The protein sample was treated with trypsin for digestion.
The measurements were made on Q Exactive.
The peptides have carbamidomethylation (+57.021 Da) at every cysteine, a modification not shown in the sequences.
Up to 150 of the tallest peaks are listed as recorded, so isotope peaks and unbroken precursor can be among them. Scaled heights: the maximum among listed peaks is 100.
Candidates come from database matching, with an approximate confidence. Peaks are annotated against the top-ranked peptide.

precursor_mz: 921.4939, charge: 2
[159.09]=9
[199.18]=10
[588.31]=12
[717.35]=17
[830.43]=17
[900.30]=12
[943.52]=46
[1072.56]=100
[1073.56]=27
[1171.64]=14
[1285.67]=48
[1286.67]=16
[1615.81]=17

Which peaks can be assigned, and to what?
imm W 159.09, a2 199.18, y5 588.31, y6 717.35, y7 830.43, y8 943.52, y9 1072.56, y9 isotope 1073.56, y10 1171.64, y11 1285.67, y11 isotope 1286.67, y14 1615.81

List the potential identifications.
1) LISGWNVEILEQGEVR | secure, 99%

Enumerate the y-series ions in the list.
y5, y6, y7, y8, y9, y10, y11 and y14.

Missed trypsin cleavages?
There are none.